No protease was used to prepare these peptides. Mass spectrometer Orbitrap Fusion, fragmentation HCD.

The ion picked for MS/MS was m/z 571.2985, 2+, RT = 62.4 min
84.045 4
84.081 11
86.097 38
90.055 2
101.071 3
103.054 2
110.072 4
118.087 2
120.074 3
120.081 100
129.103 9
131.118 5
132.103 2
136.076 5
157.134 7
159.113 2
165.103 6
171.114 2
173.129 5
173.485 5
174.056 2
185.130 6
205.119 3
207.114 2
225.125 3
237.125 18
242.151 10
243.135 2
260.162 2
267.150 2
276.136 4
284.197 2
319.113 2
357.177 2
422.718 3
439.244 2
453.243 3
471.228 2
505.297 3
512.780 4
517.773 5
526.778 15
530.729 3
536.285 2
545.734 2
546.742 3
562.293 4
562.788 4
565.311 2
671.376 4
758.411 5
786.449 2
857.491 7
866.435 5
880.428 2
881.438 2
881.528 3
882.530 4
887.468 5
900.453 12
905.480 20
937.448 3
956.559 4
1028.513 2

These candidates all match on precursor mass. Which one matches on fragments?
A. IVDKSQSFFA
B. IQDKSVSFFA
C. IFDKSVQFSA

Option B.

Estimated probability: 0.99
Peak assignments: {"F immonium": 120.081, "L/I immonium": 86.097, "b8": 905.480, "y2": 237.125, "b9++": 526.778, "y8": 900.453, "K-NH3 immonium": 84.081, "b2": 242.151, "b9-H2O++": 517.773, "b7": 758.411, "b8-H2O": 887.468, "prec-NH3++": 562.788, "Q-NH3 immonium": 84.045, "prec-H2O++": 562.293, "b6": 671.376, "b2-NH3": 225.125, "b8++": 453.243, "Q immonium": 101.071, "y1": 90.055, "b3": 357.177, "y9": 1028.513, "y4": 471.228}